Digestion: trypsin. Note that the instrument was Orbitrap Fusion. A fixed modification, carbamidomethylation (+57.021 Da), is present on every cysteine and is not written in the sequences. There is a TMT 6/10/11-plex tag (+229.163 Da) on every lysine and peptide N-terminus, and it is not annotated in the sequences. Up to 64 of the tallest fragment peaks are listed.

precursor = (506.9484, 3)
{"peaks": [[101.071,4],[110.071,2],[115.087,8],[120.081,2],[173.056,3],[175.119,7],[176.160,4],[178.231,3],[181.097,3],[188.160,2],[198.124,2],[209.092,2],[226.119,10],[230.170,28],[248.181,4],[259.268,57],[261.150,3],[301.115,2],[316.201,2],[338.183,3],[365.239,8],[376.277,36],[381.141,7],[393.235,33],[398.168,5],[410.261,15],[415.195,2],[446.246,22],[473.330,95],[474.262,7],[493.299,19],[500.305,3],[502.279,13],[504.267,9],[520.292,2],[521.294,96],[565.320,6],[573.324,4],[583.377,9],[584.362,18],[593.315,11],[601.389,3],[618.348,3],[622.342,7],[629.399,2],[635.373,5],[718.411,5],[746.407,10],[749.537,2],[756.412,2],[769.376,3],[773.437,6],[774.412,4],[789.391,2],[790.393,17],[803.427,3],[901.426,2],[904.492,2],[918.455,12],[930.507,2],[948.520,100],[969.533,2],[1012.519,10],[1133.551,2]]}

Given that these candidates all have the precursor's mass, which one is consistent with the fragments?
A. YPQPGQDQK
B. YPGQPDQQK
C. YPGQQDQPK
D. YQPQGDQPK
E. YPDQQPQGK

D; YQPQGDQPK.

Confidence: very strong
Matched peaks:
Imm-Q	101.07
GD internal	173.06
QP-CO internal	198.12
QP internal	226.12
intact tag	230.17
QGD internal	301.12
a1	365.24
y1	376.28
b1	393.24
PQGD internal	398.17
y2	473.33
a2	493.30
b2-NH3	504.27
b2	521.29
y3-H2O	583.38
y3-NH3	584.36
y3	601.39
b3	618.35
a4	718.41
b4	746.41
y5-NH3	756.41
y5	773.44
b5	803.43
b6-NH3	901.43
b6	918.46